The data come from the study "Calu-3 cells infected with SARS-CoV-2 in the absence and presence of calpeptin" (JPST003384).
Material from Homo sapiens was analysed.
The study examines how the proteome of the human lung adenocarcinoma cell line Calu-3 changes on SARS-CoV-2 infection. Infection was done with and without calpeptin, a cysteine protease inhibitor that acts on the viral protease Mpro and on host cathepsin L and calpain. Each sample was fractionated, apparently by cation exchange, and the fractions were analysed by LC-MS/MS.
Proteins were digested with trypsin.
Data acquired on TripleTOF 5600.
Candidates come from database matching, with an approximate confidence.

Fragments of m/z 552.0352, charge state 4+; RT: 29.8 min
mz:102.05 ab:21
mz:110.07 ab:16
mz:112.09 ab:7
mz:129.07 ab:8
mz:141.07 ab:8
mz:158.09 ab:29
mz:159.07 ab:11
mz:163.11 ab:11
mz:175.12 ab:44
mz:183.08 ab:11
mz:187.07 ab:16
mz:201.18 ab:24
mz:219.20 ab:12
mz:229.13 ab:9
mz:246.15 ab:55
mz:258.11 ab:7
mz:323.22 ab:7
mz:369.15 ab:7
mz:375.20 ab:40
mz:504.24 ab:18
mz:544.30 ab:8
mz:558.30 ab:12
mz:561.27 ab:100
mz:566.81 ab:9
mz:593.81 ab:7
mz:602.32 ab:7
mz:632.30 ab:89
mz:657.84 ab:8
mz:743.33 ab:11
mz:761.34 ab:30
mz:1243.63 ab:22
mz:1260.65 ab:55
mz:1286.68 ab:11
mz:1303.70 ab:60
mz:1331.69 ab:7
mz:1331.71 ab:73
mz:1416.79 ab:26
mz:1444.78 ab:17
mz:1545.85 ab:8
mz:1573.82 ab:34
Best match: (+304.21)-RRQEEEAGALEAGEEAR - confident
Modified residues: an iTRAQ 8-plex tag on the N-terminus; Molecular formula: C82[13C]7H149N30[15N]O34; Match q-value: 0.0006; Source protein: Myosin-14 (MYH14, Q7Z406); Species: Homo sapiens; Neutral mass: 2204.112 Da; Stretches of unproven order: R1-E6
Fragment annotation:
mz:102.05 ab:21 = immonium E
mz:110.07 ab:16 = ?
mz:112.09 ab:7 = immonium R-NH3
mz:129.07 ab:8 = internal AG
mz:141.07 ab:8 = ?
mz:158.09 ab:29 = y1-NH3
mz:159.07 ab:11 = internal GE-CO
mz:163.11 ab:11 = ?
mz:175.12 ab:44 = y1
mz:183.08 ab:11 = ?
mz:187.07 ab:16 = internal GE
mz:201.18 ab:24 = ?
mz:219.20 ab:12 = ?
mz:229.13 ab:9 = y2-NH3
mz:246.15 ab:55 = y2
mz:258.11 ab:7 = internal QE
mz:323.22 ab:7 = ?
mz:369.15 ab:7 = ?
mz:375.20 ab:40 = y3
mz:504.24 ab:18 = y4
mz:544.30 ab:8 = ?
mz:558.30 ab:12 = b6-NH3++
mz:561.27 ab:100 = y5
mz:566.81 ab:9 = b6++
mz:593.81 ab:7 = b7-NH3++
mz:602.32 ab:7 = b7++
mz:632.30 ab:89 = y6
mz:657.84 ab:8 = b9-NH3++
mz:743.33 ab:11 = y7-H2O
mz:761.34 ab:30 = y7
mz:1243.63 ab:22 = b8-NH3
mz:1260.65 ab:55 = b8
mz:1286.68 ab:11 = ?
mz:1303.70 ab:60 = a9
mz:1331.69 ab:7 = b9
mz:1331.71 ab:73 = ?
mz:1416.79 ab:26 = a10
mz:1444.78 ab:17 = b10
mz:1545.85 ab:8 = ?
mz:1573.82 ab:34 = b11